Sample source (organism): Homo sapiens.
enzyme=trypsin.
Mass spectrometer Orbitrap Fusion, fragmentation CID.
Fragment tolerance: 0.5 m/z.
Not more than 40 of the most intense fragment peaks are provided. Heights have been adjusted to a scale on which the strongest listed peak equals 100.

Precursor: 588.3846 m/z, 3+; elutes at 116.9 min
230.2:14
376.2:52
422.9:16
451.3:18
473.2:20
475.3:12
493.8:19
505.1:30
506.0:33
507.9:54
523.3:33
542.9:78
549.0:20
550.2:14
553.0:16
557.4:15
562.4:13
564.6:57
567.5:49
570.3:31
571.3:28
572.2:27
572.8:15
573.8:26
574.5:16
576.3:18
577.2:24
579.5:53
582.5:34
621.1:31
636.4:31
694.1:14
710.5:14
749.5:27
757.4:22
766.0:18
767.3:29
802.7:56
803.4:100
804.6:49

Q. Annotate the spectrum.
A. 564.6 is b_7++, 507.9 is b_6++, 376.2 is y_1, 582.5 is precursor-H2O+++, 523.3 is y_2, 621.1 is b_8++, 636.4 is y_3, 749.5 is y_4, 451.3 is b_5++

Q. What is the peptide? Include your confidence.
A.
1. (+229.16)-GAK(+229.16)EGIILFK(+229.16) (prob. 99%)

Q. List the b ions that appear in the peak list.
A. b5, b6, b7 and b8.

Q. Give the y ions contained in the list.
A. y1, y2, y3 and y4.

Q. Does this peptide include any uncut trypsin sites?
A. Cleavage was missed after K3, for a total of 1.